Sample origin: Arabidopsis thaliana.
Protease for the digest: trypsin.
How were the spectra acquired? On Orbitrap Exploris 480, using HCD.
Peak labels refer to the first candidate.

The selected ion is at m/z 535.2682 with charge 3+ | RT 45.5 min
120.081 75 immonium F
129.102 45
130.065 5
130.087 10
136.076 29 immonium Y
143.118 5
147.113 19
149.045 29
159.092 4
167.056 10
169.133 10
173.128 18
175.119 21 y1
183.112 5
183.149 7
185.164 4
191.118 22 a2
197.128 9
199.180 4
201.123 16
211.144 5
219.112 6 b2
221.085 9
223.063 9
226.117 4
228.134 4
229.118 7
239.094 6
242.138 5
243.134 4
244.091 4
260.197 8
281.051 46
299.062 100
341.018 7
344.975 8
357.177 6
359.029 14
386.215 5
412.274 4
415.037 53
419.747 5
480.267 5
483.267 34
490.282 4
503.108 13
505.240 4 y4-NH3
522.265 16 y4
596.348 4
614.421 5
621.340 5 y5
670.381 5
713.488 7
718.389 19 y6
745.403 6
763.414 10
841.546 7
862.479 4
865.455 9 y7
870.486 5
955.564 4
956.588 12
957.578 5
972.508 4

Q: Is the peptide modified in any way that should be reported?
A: The answer is no.

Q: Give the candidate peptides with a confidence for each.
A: AFYNDKFPVFAER
Est. probability: 99%
Next best: n/a
Looks chimeric with: LDQVQLLLK, 2+, precursor 535.33. Ions: y1 147.113, b2 229.118, y2 260.197, b3 357.177, y5 614.421, y6 713.488, y7 841.546